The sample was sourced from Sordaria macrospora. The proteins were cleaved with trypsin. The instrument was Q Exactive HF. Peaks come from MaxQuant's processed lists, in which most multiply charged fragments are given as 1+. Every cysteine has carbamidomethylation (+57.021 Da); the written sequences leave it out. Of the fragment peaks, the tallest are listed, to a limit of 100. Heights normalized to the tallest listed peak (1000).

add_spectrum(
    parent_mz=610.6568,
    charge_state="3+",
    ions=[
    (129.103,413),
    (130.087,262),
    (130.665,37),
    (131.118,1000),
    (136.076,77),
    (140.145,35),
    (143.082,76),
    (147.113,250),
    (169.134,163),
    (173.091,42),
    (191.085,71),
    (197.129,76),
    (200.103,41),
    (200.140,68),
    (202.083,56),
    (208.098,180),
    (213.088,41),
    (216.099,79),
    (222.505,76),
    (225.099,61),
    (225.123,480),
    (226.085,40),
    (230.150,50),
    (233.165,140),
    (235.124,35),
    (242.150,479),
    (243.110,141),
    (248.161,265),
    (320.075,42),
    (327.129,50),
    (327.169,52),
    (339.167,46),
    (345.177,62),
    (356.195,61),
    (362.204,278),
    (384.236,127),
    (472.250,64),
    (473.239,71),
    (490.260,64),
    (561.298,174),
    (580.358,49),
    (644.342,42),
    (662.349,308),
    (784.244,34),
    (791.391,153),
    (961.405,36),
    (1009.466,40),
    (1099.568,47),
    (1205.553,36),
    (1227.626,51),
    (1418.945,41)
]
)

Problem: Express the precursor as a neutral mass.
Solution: From (m/z − 1.00728) × 3 we get 1828.949 Da.

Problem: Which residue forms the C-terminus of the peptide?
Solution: The residue is lysine (K).

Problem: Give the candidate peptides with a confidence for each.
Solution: LQNIRPVSMETAQNTK (99%)

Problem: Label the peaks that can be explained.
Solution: 129.103 y1-H2O | 130.087 y1-NH3 | 147.113 y1 | 169.134 internal-PV-CO | 173.091 y3-NH3++ | 197.129 internal-PV | 200.103 internal-AQ | 216.099 internal-NT | 225.123 b2-NH3 | 230.150 y2-H2O | 242.150 b2 | 243.110 internal-QN | 248.161 y2 | 339.167 b3-NH3 | 345.177 y3-NH3 | 356.195 b3 | 362.204 y3 | 384.236 internal-NIR | 472.250 y4-H2O | 473.239 y4-NH3 | 490.260 y4 | 561.298 y5 | 644.342 y6-H2O | 662.349 y6 | 791.391 y7 | 1009.466 y9

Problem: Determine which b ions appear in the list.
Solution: b2 and b3.

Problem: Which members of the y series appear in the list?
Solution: y1, y2, y3, y4, y5, y6, y7 and y9.

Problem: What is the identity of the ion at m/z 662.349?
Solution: The identity of the m/z 662.349 peak is y6: the last 6 residues (TAQNTK), charge 1+.

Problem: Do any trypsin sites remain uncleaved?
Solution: None were missed.